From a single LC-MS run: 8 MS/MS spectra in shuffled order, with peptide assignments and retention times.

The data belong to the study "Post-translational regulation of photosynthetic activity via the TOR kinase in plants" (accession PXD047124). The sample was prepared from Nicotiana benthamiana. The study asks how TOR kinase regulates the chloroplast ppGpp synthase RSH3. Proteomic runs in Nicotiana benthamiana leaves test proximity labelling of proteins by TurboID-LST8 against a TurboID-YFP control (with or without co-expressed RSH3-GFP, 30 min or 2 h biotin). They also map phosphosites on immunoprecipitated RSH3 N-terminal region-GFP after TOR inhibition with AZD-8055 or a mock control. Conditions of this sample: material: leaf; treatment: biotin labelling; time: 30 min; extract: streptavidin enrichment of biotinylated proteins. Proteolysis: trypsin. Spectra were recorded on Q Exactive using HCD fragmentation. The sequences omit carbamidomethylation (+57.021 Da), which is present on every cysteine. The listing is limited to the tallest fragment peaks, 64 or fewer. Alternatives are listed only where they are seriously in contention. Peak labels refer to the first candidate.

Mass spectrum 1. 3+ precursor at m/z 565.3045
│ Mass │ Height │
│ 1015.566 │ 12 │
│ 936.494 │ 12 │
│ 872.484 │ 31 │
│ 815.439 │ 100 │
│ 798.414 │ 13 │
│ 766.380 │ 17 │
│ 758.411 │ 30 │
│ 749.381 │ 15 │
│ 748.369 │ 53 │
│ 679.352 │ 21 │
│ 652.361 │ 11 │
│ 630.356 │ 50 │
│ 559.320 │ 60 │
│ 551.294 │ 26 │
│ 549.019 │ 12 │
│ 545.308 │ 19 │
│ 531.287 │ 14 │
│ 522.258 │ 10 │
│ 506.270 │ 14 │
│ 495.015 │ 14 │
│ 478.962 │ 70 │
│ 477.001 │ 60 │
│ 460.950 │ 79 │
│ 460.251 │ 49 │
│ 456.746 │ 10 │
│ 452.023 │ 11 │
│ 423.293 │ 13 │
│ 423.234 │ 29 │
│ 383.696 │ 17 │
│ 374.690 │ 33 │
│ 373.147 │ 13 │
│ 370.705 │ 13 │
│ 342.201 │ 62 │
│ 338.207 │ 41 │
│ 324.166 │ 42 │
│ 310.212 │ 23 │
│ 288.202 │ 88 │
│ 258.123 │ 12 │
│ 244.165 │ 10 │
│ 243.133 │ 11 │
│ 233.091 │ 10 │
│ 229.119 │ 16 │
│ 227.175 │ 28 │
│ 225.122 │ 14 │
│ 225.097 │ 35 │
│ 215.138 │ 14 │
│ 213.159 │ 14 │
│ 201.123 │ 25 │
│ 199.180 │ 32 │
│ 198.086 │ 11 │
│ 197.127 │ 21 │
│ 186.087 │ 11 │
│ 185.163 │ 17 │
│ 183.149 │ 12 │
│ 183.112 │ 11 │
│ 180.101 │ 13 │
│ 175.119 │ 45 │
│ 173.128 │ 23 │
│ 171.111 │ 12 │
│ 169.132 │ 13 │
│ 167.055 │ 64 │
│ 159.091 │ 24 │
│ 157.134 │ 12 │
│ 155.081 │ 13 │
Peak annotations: 171.11: int. IG, 173.13: int. SI-CO, 175.12: y1, 183.11: int. SI-H2O, 186.09: int. GQ, 201.12: int. SI, 225.10: b2, 229.12: int. DL, 288.20: y2, 324.17: b3, 370.71: y7-H2O^2, 374.69: b7-H2O^2, 383.70: b7^2, 423.23: b4, 460.25: y4, 551.29: b5, 559.32: y5, 630.36: y6, 679.35: b6, 748.37: b7-H2O, 758.41: y7, 766.38: b7, 798.41: y8-NH3, 815.44: y8, 936.49: b9, 1015.57: y10
Candidate: SHVVQQSIGQAVGDLR
Conf.: 0.99
Retention time: 33.3 min

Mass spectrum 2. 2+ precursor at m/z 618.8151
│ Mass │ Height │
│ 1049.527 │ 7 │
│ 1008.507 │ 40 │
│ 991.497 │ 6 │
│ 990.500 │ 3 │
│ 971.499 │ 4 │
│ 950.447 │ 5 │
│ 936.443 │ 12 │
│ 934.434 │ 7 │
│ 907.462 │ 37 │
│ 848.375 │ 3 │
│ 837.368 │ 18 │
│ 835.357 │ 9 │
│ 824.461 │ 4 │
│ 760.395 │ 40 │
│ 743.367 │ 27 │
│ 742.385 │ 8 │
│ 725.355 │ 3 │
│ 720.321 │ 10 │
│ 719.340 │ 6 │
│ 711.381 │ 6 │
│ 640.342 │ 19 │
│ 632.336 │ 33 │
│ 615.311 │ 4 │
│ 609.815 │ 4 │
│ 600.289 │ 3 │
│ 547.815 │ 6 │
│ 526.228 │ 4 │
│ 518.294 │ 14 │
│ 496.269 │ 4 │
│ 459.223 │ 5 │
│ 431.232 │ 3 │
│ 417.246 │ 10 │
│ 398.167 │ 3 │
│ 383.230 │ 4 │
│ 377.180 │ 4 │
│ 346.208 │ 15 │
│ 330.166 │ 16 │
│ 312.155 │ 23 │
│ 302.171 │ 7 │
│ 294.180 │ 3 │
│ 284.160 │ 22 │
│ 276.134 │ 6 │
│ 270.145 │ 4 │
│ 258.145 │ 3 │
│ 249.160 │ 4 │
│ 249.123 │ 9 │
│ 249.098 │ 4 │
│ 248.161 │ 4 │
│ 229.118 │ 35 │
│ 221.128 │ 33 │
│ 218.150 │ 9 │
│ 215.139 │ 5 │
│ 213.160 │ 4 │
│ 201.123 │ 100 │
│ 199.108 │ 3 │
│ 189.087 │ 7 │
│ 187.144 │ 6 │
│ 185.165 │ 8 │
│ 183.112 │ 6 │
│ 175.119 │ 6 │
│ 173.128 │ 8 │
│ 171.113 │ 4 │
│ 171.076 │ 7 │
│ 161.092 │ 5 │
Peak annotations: 187.14: int. IT-CO, 201.12: a2, 215.14: int. IT, 218.15: y2, 221.13: int. TF-CO, 229.12: b2, 249.12: int. TF, 276.13: int. FQ, 302.17: a3, 312.16: b3-H2O, 330.17: b3, 346.21: y4, 377.18: int. TFQ, 417.25: y5, 459.22: b4-H2O, 518.29: y6, 609.82: parent-H2O^2, 615.31: y7-NH3, 632.34: y7, 719.34: b6, 742.39: y8-H2O, 743.37: y8-NH3, 760.40: y8, 907.46: y9, 990.50: y10-H2O, 1008.51: y10
Candidate: DITFQNTAGAAK
Conf.: 0.99
Retention time: 20.1 min

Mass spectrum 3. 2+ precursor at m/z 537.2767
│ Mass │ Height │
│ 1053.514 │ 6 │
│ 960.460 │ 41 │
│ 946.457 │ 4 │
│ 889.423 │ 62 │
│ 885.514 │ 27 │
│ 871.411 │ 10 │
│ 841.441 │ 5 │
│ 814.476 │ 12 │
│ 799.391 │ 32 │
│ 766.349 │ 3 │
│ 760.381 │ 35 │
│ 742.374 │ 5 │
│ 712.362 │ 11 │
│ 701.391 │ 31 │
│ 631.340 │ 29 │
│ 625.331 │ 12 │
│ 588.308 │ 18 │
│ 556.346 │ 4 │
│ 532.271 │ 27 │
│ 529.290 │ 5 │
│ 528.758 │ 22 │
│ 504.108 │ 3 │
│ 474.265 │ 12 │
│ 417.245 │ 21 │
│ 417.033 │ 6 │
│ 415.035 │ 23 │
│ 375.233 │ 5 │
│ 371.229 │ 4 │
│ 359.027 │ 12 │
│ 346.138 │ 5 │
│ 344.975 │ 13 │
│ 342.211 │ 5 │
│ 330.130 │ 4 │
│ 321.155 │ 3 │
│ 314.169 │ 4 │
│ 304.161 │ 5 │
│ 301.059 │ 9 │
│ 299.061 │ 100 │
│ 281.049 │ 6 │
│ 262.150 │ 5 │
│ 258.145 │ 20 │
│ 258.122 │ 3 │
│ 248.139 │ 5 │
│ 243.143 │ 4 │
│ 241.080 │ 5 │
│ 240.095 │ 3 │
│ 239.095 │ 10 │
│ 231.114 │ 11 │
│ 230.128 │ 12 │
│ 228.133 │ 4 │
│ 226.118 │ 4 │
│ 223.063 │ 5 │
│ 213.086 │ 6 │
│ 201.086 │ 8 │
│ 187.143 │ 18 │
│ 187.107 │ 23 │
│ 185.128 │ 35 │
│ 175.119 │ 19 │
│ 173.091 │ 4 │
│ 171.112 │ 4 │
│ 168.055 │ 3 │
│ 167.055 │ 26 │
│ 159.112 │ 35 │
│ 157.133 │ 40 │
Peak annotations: 157.13: a2, 175.12: y1, 185.13: b2, 304.16: y2, 314.17: b3, 330.13: int. AEE, 417.25: y3, 528.76: parent-NH3^2, 532.27: y4, 631.34: y5, 742.37: y6-H2O, 760.38: y6, 871.41: y7-H2O, 889.42: y7, 960.46: y8
Candidate: LAEEVDLER
Conf.: 0.99
Likely also present: SVAIINPTTR, charge 2, m/z 536.31; its peaks: 187.11: b2, 258.15: b3, 371.23: b4, 474.27: y4, 588.31: y5, 701.39: y6, 814.48: y7, 885.51: y8
Retention time: 20.2 min

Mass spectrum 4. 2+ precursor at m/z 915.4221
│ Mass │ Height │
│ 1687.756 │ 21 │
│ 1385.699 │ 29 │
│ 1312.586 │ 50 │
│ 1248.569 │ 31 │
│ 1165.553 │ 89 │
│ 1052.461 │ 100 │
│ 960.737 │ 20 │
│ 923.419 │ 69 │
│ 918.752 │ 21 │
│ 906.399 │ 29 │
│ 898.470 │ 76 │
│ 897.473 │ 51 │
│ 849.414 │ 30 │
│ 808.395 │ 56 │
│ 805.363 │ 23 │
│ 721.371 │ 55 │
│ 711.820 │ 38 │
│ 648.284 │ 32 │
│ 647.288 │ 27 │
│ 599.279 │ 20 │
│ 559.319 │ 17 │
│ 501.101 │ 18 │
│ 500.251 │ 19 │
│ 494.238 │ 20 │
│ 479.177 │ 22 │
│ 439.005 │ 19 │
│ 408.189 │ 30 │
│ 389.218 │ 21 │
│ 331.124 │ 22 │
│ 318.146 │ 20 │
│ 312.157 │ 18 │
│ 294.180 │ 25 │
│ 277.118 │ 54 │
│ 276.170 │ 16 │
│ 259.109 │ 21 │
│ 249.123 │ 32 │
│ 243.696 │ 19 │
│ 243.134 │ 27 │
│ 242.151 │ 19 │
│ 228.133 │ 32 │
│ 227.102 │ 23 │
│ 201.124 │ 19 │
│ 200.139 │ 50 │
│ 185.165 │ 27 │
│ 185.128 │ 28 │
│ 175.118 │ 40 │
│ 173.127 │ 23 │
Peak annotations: 242.15: int. LQ, 243.13: int. LE, 249.12: a2, 259.11: b2-H2O, 276.17: y2-H2O, 277.12: b2, 294.18: y2, 389.22: int. FLQ, 500.25: b4-H2O, 647.29: b5-H2O, 648.28: y12-NH3^2, 711.82: y13-H2O^2, 721.37: y7, 808.40: y8, 906.40: parent-H2O^2, 923.42: y9, 1052.46: y10, 1165.55: y11, 1312.59: y12
Candidate: EFLQM[+15.9949]LEDSGGANQFK
Conf.: 0.99
Retention time: 35.6 min

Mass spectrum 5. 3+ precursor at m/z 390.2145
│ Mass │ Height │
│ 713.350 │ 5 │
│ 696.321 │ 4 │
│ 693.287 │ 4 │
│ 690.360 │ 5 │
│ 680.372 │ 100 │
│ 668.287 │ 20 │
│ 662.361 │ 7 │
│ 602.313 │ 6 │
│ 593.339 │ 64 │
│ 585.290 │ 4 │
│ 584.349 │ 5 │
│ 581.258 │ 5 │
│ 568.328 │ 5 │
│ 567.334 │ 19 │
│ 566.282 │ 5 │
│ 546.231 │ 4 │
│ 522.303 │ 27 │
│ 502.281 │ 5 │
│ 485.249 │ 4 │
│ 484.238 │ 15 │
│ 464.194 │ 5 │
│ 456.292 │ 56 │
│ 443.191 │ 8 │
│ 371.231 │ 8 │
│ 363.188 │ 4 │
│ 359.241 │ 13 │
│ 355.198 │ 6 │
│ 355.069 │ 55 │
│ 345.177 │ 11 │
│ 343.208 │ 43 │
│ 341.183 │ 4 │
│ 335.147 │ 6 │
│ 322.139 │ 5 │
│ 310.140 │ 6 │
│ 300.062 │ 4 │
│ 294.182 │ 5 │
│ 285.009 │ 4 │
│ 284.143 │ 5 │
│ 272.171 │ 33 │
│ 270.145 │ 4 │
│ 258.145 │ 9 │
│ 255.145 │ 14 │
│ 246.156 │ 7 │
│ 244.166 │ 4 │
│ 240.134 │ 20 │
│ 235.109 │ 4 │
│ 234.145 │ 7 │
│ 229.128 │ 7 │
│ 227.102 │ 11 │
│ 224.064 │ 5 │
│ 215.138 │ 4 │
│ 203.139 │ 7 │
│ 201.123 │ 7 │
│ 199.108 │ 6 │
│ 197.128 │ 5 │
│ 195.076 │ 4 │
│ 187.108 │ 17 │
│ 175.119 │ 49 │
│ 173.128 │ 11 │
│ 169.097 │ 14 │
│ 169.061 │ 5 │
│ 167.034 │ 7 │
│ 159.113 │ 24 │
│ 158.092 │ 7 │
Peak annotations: 158.09: y1-NH3, 169.10: b3-H2O^2, 175.12: y1, 240.13: b2-H2O, 255.15: y2-NH3, 258.15: b2, 272.17: y2, 284.14: b5-H2O^2, 343.21: y3, 355.20: b3, 456.29: y4, 484.24: b4, 584.35: y5, 585.29: b5, 696.32: b6-NH3, 713.35: b6
Candidate: KEPETQLAPR
Conf.: 0.99
Likely also present: VSAYIAR, charge 2, m/z 390.23; its peaks: 187.11: b2, 246.16: y2, 359.24: y3, 522.30: y4, 593.34: y5, 680.37: y6
Retention time: 13.9 min

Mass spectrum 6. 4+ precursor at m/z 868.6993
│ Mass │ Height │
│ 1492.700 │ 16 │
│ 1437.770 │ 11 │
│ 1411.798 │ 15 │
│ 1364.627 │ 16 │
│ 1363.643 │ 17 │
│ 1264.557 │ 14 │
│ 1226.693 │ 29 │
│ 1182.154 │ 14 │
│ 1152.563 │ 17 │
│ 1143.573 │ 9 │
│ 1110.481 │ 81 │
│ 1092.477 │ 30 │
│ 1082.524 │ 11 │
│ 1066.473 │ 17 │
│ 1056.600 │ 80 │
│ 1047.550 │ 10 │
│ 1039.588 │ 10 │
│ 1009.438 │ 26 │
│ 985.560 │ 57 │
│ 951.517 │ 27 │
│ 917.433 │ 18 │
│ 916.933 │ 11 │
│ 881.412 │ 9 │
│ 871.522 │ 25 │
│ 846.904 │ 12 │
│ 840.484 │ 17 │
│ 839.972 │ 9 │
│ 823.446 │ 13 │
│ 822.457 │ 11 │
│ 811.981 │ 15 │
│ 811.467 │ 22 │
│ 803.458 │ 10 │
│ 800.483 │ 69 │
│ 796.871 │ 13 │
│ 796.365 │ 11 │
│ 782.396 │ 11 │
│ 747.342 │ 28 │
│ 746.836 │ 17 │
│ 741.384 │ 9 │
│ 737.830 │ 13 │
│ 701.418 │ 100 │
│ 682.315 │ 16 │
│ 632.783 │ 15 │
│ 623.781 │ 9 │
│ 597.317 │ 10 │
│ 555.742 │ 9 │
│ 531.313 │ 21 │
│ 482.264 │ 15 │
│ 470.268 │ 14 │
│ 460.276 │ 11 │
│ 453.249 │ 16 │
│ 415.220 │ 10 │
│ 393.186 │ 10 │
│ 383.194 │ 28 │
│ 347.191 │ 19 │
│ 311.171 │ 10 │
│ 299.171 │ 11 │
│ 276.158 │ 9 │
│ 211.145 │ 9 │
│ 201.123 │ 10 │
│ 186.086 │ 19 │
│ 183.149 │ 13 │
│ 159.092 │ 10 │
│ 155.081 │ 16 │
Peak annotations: 155.08: int. PG, 183.15: int. PL-CO, 186.09: int. GQ, 201.12: int. VT, 211.15: int. PL, 276.16: y2, 299.17: int. LGQ, 347.19: y3, 383.19: int. PGVE, 393.19: b4, 460.28: y4, 531.31: y5, 555.74: b10^2, 623.78: b12-H2O^2, 632.78: b12^2, 682.32: b13^2, 701.42: y7, 737.83: b14-H2O^2, 746.84: b14^2, 747.34: b14^2 M+1, 796.37: b15^2, 796.87: b15^2 M+1, 800.48: y8, 811.47: y17^2, 839.97: y18^2, 846.90: b16^2, 871.52: y9, 916.93: b18-H2O^2, 917.43: b18-NH3^2, 985.56: y10, 1009.44: b9, 1039.59: y11-NH3, 1056.60: y11, 1092.48: b10-H2O, 1110.48: b10, 1226.69: y13, 1264.56: b12, 1363.64: b13, 1411.80: y15
Candidate: TPGHPENFETPGVEVTTGPLGQGIANAVGLALAEK
Conf.: 0.99
Retention time: 52.8 min

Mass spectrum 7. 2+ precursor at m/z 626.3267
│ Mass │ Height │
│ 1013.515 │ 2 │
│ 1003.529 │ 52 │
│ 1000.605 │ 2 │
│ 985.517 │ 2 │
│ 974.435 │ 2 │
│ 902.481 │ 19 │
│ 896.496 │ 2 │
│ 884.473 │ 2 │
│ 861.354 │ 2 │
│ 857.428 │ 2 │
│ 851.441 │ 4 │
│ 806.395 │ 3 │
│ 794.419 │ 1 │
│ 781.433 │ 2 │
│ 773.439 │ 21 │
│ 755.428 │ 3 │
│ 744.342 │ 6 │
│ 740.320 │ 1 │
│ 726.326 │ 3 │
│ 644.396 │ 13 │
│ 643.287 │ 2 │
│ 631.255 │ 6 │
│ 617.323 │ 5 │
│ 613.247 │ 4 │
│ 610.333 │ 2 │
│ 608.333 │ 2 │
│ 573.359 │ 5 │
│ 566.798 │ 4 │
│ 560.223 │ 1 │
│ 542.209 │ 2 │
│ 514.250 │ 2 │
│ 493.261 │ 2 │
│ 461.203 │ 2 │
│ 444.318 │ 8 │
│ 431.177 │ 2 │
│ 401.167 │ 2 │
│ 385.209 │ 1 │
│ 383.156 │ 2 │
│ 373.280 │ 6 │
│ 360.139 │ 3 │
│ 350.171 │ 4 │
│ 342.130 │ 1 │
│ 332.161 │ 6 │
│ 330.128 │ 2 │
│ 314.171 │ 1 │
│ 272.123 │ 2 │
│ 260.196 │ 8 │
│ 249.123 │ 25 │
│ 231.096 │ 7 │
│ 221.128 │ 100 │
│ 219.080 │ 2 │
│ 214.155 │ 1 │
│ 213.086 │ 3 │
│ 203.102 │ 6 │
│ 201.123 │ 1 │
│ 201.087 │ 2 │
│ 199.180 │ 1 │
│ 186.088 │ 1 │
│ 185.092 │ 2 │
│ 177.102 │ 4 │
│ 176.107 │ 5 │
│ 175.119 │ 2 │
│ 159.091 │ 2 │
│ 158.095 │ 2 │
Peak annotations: 201.09: int. EA, 203.10: int. TE-CO, 213.09: int. TE-H2O, 221.13: a2, 231.10: int. TE, 249.12: b2, 260.20: y2, 272.12: int. AEA, 314.17: int. EAL, 330.13: int. EEA, 332.16: b3-H2O, 342.13: int. TEE-H2O, 350.17: b3, 360.14: int. TEE, 373.28: y3, 385.21: int. AEAL, 401.17: int. EAEA, 431.18: int. TEEA, 444.32: y4, 461.20: b4-H2O, 493.26: y9-H2O^2, 566.80: y10-H2O^2, 573.36: y5, 617.32: parent-H2O^2, 644.40: y6, 755.43: y7-H2O, 773.44: y7, 861.35: b8-H2O, 884.47: y8-H2O, 902.48: y8, 985.52: y9-H2O, 1003.53: y9
Candidate: TFTEEAEALLK
Conf.: 0.99
Retention time: 35.6 min

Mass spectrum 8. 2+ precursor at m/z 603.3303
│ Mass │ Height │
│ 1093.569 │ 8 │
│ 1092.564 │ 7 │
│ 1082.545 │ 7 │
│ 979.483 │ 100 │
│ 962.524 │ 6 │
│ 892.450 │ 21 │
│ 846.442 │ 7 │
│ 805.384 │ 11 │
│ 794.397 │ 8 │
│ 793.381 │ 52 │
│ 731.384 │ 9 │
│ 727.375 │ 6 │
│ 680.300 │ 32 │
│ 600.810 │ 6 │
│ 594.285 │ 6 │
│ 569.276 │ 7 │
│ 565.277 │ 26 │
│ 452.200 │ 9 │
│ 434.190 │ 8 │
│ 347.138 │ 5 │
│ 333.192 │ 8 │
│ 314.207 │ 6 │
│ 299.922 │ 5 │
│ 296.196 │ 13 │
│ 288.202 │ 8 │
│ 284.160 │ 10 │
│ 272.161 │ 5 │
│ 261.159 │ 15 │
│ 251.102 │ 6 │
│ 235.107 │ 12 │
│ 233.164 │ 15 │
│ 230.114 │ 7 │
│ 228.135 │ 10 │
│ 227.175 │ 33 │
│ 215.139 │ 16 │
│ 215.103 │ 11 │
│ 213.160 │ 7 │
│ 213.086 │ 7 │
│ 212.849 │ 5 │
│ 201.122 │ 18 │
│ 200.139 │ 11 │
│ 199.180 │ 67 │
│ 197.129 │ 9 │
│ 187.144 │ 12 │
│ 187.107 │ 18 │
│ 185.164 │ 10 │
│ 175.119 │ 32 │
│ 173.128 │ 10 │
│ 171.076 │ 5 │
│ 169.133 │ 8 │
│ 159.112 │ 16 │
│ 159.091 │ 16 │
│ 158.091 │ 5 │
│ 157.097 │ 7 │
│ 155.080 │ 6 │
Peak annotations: 158.09: y1-NH3, 159.11: int. SV-CO, 173.13: int. LS-CO, 175.12: y1, 185.16: int. VL-CO, 187.11: int. SV, 199.18: a2, 201.12: int. LS, 213.16: int. VL, 227.18: b2, 296.20: b3-H2O, 314.21: b3, 565.28: y4, 680.30: y5, 793.38: y6, 892.45: y7, 979.48: y8, 1092.56: y9, 1093.57: y9 M+1
Candidate: LLSVLDNFER
Conf.: 0.99
Retention time: 36.3 min